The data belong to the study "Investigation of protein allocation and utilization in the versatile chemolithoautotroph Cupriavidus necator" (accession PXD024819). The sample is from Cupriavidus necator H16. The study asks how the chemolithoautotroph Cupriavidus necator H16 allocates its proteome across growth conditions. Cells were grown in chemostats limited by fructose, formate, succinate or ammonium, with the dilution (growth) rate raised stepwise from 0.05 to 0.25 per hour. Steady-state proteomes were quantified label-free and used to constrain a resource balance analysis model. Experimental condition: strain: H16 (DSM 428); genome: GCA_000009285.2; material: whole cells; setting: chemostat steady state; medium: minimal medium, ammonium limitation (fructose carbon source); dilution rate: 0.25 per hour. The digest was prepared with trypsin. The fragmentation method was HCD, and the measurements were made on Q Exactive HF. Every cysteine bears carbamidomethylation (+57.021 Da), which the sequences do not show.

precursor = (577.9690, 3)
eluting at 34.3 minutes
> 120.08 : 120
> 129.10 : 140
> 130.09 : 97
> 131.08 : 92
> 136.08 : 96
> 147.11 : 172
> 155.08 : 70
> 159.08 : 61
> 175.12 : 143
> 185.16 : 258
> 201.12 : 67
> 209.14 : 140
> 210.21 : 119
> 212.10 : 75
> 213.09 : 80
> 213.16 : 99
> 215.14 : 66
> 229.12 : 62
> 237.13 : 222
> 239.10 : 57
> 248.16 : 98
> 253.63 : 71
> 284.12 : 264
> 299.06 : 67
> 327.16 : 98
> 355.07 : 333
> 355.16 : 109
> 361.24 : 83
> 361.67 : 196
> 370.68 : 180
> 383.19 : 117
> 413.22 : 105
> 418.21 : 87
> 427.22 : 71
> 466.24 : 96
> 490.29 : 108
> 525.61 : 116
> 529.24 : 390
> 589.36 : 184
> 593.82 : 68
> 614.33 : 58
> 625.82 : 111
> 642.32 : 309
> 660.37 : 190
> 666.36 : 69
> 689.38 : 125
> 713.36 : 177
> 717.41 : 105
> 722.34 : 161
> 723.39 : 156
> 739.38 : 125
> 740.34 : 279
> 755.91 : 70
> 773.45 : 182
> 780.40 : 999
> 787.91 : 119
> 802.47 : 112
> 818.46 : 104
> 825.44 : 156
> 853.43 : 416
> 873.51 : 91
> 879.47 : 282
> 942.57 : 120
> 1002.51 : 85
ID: RPHDFSLVGGSLQYR
Confidence in the match: very strong
Modifications: none | Chemical formula: C77H118N24O22 | Precursor mass error: -0.0 ppm | Explained intensity: 39% | Backbone bonds with an ion: 8 of 14 | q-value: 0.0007 | Source protein: NADH pyrophosphatase I of the Nudix family of hydrolases (H16_A2761, Q0K831) | Protein positions: 179-193 | Species: Cupriavidus necator | Precursor neutral mass: 1730.885 Da | Residues whose order the peaks leave open: R1-D4, S11-L12, Q13-Y14
Explained peaks: 175.12 y1 +R, 466.24 y3 +QY, 666.36 y5 +SL, 780.40 y7 +GG, 879.47 y8 +V, 253.63 b4^2, 327.16 b5^2 +F, 740.34 b6 +S, 370.68 b6^2, 853.43 b7 +L, 427.22 b7^2, 237.13 b2-NH3, 722.34 b6-H2O, 361.67 b6-H2O^2, 418.21 b7-H2O^2, 825.44 a7, 120.08 imm. F, 136.08 imm. Y
Probably co-isolated: HVYEIASNTQVELTK [z=3] - 147.11 y1, 248.16 y2, 361.24 y3, 490.29 y4, 529.24 b4, 589.36 y5, 642.32 b5, 713.36 b6, 717.41 y6, 818.46 y7